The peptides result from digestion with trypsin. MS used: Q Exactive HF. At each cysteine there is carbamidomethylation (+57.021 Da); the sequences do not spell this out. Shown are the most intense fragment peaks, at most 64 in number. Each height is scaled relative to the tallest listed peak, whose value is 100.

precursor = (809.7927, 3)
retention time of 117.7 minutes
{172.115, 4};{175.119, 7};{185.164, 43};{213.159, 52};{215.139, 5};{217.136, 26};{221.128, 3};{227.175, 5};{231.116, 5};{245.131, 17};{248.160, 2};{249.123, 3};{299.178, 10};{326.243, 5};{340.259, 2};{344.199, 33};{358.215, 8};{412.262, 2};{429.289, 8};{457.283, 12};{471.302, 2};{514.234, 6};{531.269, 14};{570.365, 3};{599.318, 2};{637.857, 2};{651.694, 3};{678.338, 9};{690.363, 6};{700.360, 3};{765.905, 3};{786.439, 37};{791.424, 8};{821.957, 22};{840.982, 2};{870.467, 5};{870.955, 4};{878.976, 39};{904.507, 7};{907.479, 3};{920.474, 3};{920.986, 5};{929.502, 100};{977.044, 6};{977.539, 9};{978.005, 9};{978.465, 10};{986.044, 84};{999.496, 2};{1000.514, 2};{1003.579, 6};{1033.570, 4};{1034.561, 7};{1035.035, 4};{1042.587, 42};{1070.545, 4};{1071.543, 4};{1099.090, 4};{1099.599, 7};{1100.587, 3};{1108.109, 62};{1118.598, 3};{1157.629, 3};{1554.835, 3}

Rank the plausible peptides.
LVMLLTNAPSIRDVLLFPQMR - 99%

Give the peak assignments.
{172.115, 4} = unknown;{175.119, 7} = y_1;{185.164, 43} = a_2;{213.159, 52} = b_2;{215.139, 5} = internal-LT;{217.136, 26} = internal-ML-CO;{221.128, 3} = unknown;{227.175, 5} = internal-LL;{231.116, 5} = internal-VM;{245.131, 17} = internal-ML;{248.160, 2} = unknown;{249.123, 3} = unknown;{299.178, 10} = unknown;{326.243, 5} = internal-VLL;{340.259, 2} = unknown;{344.199, 33} = b_3;{358.215, 8} = internal-MLL;{412.262, 2} = unknown;{429.289, 8} = a_4;{457.283, 12} = b_4;{471.302, 2} = unknown;{514.234, 6} = unknown;{531.269, 14} = y_4;{570.365, 3} = b_5;{599.318, 2} = unknown;{637.857, 2} = y_10²⁺;{651.694, 3} = unknown;{678.338, 9} = y_5;{690.363, 6} = unknown;{700.360, 3} = unknown;{765.905, 3} = unknown;{786.439, 37} = y_13²⁺;{791.424, 8} = y_6;{821.957, 22} = y_14²⁺;{840.982, 2} = unknown;{870.467, 5} = y_15-NH3²⁺;{870.955, 4} = unknown;{878.976, 39} = y_15²⁺;{904.507, 7} = y_7;{907.479, 3} = unknown;{920.474, 3} = unknown;{920.986, 5} = y_16-NH3²⁺;{929.502, 100} = y_16²⁺;{977.044, 6} = y_17-H2O²⁺;{977.539, 9} = y_17-NH3²⁺;{978.005, 9} = unknown;{978.465, 10} = unknown;{986.044, 84} = y_17²⁺;{999.496, 2} = unknown;{1000.514, 2} = unknown;{1003.579, 6} = y_8;{1033.570, 4} = y_18-H2O²⁺;{1034.561, 7} = unknown;{1035.035, 4} = unknown;{1042.587, 42} = y_18²⁺;{1070.545, 4} = unknown;{1071.543, 4} = unknown;{1099.090, 4} = y_19-H2O²⁺;{1099.599, 7} = y_19-NH3²⁺;{1100.587, 3} = y_9-H2O;{1108.109, 62} = y_19²⁺;{1118.598, 3} = y_9;{1157.629, 3} = y_20²⁺;{1554.835, 3} = y_13-NH3